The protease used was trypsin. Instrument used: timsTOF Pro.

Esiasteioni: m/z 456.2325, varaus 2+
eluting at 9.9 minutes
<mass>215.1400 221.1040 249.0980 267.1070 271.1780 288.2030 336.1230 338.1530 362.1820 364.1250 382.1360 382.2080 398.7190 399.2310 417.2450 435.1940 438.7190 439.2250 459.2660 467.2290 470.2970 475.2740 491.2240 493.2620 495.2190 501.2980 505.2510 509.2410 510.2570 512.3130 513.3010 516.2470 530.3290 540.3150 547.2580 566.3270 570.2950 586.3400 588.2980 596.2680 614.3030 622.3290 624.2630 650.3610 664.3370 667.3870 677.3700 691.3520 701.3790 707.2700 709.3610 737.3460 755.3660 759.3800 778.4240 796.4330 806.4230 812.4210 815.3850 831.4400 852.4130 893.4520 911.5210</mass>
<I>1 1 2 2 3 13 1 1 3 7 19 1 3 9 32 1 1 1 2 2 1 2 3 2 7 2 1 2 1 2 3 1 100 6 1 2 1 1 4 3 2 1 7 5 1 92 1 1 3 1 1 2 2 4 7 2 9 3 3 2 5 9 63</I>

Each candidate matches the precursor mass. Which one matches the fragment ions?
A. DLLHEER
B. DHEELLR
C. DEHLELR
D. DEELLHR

Result: C, DEHLELR. Count of matched b and y ions: 3 for A, 7 for B, 10 for C and 4 for D.

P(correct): 99%
Fragment matches:
- y2 +LR, 288.2030
- y3 +E, 417.2450
- y4 +L, 530.3290
- y5 +H, 667.3870
- y6 +E, 796.4330
- y6^2+, 398.7190
- b3 +DEH, 382.1360
- b4 +L, 495.2190
- b5 +E, 624.2630
- b6 +L, 737.3460
- y2-NH3, 271.1780
- y3-H2O, 399.2310
- y4-NH3, 513.3010
- y5-NH3, 650.3610
- y6-H2O, 778.4240
- b3-H2O, 364.1250
- a5, 596.2680
- int(EH-H2O), 249.0980
- int(EH), 267.1070